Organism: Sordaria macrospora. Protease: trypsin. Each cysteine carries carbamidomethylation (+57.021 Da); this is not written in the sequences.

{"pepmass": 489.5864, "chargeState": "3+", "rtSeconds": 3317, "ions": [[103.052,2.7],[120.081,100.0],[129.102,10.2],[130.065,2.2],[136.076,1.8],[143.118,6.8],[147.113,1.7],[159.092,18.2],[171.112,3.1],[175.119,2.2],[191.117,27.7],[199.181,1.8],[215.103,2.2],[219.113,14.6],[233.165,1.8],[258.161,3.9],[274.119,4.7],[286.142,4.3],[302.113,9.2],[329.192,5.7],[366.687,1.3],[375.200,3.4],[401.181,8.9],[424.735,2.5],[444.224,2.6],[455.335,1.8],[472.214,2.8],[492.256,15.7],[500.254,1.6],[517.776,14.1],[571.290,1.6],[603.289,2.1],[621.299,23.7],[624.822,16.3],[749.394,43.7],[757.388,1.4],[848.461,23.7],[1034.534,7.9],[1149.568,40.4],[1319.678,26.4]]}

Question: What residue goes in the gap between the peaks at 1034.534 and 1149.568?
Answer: The gap is 115.034, which matches aspartate (D), residue mass 115.027.

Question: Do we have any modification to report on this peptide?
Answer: No.

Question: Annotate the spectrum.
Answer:
mz,ion
120.081,imm. F
136.076,imm. Y
143.118,AV-CO internal
159.092,imm. W
171.112,AV internal
175.119,y1
191.117,a2
215.103,VD internal
219.113,b2
274.119,DW-CO internal
302.113,DW internal
329.192,y3
366.687,y6-NH3++
375.200,y6++
401.181,VDW internal
424.735,y7++
492.256,y4
500.254,VDWV internal
517.776,y8++
603.289,y5-H2O
621.299,y5
624.822,y10++
749.394,y6
848.461,y7
1034.534,y8
1149.568,y9
1319.678,y11

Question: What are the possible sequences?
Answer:
1. FAVDWVKEYGPR, very high, 99%

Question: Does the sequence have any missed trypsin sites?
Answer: Missed sites: 1, after K7.